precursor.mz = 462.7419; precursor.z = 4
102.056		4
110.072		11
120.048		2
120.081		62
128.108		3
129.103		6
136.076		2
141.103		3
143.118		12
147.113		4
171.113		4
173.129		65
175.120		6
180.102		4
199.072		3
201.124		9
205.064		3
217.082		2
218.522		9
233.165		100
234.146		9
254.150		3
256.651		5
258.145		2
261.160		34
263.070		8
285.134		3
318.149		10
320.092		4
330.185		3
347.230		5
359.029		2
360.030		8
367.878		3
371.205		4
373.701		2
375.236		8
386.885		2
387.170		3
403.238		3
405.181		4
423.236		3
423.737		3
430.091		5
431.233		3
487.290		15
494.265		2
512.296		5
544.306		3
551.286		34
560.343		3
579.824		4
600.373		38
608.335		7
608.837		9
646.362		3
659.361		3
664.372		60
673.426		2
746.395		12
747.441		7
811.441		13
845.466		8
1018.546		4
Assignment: SLM[Oxidation]DGLGAK[GG]VSFHSLR (prob. 99%)
Mods: oxidation on M3 and a diglycine remnant of ubiquitin on K9; Molecular formula: C79H130N24O25S; Theoretical neutral mass: 1846.9360 Da; Precursor mass error: +1.4 ppm; Intensity explained: 35%; Bond coverage: 10 of 15; Source protein: Protocadherin Fat 1 (FAT1, Q14517); Protein positions: 629-644; Taxon: Homo sapiens; Measured neutral mass: 1846.938 Da; Residues the ladder does not order: S1-L2, M3-L6, S14-L15
Annotated peaks:
175.120	y1
375.236	y3
512.296	y4
256.651	y4²⁺
659.361	y5
330.185	y5²⁺
746.395	y6
373.701	y6²⁺
845.466	y7
423.236	y7²⁺
544.306	y8²⁺
579.824	y9²⁺
386.885	y9³⁺
608.335	y10²⁺
201.124	b2
173.129	a2
320.092	M[Oxidation]DG internal
371.205	GAK[GG] internal
110.072	imm H
120.081	imm F
423.737	y7²⁺ 13C
608.837	y10²⁺ 13C

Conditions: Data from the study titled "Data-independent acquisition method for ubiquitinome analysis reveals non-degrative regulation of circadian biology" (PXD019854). The sample originates from Homo sapiens. The sample: strain: U2OS; material: cells; treatment: MG132 (proteasome inhibitor); dose: 10 µM; time: 4 h; medium: DMEM with 10% fetal bovine serum; extract: diGly (K-ε-GG) antibody enrichment; fraction: pool P2. Proteins were digested with trypsin. The peptide ions were fragmented by HCD; the mass spectrometer was Q Exactive.